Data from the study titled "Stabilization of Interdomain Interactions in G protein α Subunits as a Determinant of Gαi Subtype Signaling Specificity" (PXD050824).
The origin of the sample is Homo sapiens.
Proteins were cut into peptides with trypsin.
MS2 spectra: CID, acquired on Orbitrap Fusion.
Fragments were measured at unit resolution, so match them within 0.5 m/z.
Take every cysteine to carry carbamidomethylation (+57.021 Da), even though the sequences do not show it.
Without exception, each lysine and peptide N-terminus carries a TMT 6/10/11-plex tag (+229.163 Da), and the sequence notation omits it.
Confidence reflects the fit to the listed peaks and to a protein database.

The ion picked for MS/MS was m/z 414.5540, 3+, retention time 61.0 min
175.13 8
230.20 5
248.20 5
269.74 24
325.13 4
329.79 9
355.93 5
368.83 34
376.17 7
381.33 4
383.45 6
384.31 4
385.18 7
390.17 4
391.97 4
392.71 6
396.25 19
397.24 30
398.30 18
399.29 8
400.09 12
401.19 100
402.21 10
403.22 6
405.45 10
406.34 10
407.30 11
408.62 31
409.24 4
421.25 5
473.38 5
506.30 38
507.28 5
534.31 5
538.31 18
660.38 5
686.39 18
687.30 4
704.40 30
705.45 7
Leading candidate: FEPTHPER
Estimated probability: 0.99
Competing matches: none
Theoretical neutral mass: 1240.6403 Da | Precursor error: -0.1 ppm | Explained intensity: 62% | Bond coverage: 4 of 7 | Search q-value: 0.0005 | Taxon: Homo sapiens | Measured neutral mass: 1240.640 Da | Residues whose order the peaks leave open: F1-E2, P3-T4, P6-E7
What each peak is:
175.13 8 y1
230.20 5 n/a
248.20 5 n/a
269.74 24 y4++
325.13 4 n/a
329.79 9 n/a
355.93 5 n/a
368.83 34 y6++
376.17 7 n/a
381.33 4 n/a
383.45 6 n/a
384.31 4 n/a
385.18 7 n/a
390.17 4 n/a
391.97 4 n/a
392.71 6 n/a
396.25 19 n/a
397.24 30 n/a
398.30 18 n/a
399.29 8 n/a
400.09 12 n/a
401.19 100 y3
402.21 10 y3 13C
403.22 6 n/a
405.45 10 n/a
406.34 10 n/a
407.30 11 n/a
408.62 31 parent-H2O+++
409.24 4 n/a
421.25 5 b5++
473.38 5 n/a
506.30 38 b2
507.28 5 b2 13C
534.31 5 b7++
538.31 18 y4
660.38 5 n/a
686.39 18 b4-H2O
687.30 4 b4-H2O 13C
704.40 30 b4
705.45 7 b4 13C